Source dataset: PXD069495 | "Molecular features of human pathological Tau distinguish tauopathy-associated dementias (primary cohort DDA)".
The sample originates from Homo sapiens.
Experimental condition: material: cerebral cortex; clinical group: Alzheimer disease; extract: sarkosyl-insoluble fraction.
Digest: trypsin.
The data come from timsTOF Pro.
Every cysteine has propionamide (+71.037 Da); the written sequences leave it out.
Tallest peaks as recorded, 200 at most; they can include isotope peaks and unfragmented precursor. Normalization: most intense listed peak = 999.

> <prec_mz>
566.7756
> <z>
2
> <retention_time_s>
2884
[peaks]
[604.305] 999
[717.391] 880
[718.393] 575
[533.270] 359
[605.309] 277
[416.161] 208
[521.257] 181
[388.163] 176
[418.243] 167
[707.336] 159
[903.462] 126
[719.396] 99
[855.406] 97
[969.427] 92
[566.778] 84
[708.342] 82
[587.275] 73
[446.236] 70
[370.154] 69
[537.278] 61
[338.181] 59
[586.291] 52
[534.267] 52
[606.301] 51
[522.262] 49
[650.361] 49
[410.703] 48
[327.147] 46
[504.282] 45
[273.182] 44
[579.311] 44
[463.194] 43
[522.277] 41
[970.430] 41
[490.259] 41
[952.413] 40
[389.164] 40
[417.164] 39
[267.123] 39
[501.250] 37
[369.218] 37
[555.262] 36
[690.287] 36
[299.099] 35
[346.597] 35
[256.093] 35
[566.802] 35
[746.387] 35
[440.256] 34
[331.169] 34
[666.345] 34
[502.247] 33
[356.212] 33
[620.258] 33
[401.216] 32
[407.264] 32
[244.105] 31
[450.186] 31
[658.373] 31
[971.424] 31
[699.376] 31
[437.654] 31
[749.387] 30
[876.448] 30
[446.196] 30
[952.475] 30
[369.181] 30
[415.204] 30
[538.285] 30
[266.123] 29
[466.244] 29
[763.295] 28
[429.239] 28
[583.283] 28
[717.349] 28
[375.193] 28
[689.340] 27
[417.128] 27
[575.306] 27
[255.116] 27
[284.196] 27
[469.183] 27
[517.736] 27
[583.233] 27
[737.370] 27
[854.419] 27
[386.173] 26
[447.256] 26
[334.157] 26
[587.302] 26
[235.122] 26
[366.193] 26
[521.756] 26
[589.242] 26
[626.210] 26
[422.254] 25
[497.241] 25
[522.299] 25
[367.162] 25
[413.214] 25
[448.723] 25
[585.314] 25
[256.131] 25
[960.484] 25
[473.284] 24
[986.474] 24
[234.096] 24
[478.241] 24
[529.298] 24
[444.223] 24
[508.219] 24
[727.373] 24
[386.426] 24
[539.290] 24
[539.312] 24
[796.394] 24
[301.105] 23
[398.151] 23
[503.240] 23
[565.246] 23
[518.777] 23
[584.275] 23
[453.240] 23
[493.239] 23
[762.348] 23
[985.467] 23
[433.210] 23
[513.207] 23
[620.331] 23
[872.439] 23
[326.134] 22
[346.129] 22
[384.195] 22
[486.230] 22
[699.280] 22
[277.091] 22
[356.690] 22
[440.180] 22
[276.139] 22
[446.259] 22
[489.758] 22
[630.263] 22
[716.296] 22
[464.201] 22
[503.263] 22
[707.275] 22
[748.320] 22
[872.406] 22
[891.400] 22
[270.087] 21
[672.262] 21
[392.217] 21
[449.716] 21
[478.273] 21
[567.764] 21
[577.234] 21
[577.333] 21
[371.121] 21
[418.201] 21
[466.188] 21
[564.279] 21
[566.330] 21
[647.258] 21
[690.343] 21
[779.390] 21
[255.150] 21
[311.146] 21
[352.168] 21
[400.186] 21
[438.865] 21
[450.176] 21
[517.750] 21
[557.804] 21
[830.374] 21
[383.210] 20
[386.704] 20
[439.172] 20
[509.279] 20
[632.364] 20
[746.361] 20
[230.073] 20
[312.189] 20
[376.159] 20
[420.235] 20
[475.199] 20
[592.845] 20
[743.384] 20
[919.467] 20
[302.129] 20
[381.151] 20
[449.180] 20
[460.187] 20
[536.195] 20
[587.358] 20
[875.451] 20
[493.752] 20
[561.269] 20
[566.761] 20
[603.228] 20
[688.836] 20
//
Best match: DGGWLADGSVR
Conf.: 99%
PTMs: none | Calculated monoisotopic mass: 1131.5309 Da | Mass error: +5.1 ppm | Explained intensity: 44% | Protein: Hyaluronan and proteoglycan link protein 2 (HAPLN2, Q9GZV7) | Protein positions: 291-301 | Neutral mass: 1131.537 Da
Labelled peaks: 418.243 y4; 533.270 y5; 604.305 y6; 717.391 y7; 903.462 y8; 960.484 y9; 416.161 b4; 401.216 y4-NH3; 586.291 y6-H2O; 587.275 y6-NH3; 699.376 y7-H2O; 398.151 b4-H2O; 388.163 a4; 566.778 p²⁺; 389.164 a4 13C; 417.164 b4 13C; 605.309 y6 13C; 718.393 y7 13C; 719.396 y7 13C2